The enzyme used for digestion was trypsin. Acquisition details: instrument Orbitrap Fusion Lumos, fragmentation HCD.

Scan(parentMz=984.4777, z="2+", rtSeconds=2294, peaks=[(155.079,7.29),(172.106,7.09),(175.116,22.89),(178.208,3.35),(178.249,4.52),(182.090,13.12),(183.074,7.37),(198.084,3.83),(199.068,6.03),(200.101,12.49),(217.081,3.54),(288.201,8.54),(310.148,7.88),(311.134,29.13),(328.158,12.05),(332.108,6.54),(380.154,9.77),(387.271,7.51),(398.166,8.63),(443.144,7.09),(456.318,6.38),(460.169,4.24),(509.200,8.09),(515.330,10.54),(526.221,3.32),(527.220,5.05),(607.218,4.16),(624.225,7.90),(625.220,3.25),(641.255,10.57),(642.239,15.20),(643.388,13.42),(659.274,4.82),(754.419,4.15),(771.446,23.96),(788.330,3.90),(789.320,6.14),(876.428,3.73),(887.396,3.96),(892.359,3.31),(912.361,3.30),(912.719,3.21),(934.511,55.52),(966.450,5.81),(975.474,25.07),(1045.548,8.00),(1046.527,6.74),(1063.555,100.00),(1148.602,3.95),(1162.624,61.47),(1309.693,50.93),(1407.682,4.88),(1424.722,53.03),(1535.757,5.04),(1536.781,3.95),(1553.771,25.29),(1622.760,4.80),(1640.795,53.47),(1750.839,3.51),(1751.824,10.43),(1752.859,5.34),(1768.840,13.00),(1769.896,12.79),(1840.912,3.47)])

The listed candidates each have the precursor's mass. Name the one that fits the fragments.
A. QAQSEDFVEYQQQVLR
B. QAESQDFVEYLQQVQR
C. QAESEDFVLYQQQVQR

A
Matched b and y ions by option: 17 for A, 10 for B and 3 for C.

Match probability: 99%
Peak annotations: 172.106 is a2 | 175.116 is y1 | 182.090 is b2-H2O | 183.074 is b2-NH3 | 200.101 is b2 | 217.081 is int(SE) | 288.201 is y2 | 310.148 is b3-H2O | 311.134 is b3-NH3 | 328.158 is b3 | 332.108 is int(SED) | 387.271 is y3 | 398.166 is b4-NH3 | 460.169 is int(QSED) | 515.330 is y4 | 526.221 is b5-H2O | 641.255 is b6-H2O | 642.239 is b6-NH3 | 643.388 is y5 | 659.274 is b6 | 754.419 is y6-NH3 | 771.446 is y6 | 788.330 is b7-H2O | 876.428 is y14-NH3 2+ | 887.396 is b8-H2O | 934.511 is y7 | 975.474 is precursor-H2O 2+ | 1045.548 is y8-H2O | 1046.527 is y8-NH3 | 1063.555 is y8 | 1162.624 is y9 | 1309.693 is y10 | 1407.682 is y11-NH3 | 1424.722 is y11 | 1535.757 is y12-H2O | 1553.771 is y12 | 1622.760 is y13-H2O | 1640.795 is y13 | 1750.839 is y14-H2O | 1751.824 is y14-NH3 | 1768.840 is y14